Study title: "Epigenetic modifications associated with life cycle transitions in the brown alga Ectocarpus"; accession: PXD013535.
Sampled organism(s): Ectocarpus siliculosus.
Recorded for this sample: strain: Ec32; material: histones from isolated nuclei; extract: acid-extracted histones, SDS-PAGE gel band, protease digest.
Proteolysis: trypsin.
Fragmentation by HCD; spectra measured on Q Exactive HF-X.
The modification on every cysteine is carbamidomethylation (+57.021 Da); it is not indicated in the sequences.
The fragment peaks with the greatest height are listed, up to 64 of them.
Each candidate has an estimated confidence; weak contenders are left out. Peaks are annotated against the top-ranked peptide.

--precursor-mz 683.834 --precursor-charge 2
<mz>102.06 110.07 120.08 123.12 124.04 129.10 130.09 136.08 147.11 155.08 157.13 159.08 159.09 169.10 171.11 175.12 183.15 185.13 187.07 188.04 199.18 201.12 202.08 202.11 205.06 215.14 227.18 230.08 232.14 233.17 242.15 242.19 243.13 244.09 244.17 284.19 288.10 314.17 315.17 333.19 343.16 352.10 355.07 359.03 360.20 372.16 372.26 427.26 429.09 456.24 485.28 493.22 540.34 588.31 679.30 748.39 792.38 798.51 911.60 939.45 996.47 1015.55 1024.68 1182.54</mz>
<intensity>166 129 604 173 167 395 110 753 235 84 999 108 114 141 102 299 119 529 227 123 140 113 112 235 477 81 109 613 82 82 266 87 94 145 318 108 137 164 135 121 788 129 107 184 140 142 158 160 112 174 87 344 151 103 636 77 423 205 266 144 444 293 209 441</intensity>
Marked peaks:
  102.06 Imm-E
  120.08 Imm-F
  157.13 a2
  159.09 Imm-W
  175.12 y1
  185.13 b2
  232.14 y2
  242.15 b3
  244.09 int GEG
  333.19 y3
  493.22 y4
  679.30 y5
  792.38 y6
  939.45 y7
  996.47 y8
  1182.54 y10
Peptide matches:
1. ALGEGFLWCTGR - 99%
Modified residues: only the fixed ones | Formula: C61H91N17O17S | Explained intensity: 38% | Bond coverage: 10 of 11 | Organism: Ectocarpus siliculosus | Order not shown by the fragments: A1-L2
Apparently also in the isolation window: NDIILAELLKPK [z=2] - y1 147.11, b2 230.08, y2 244.17, b3 343.16, y3 372.26, b4 456.24, y7 798.51, y8 911.60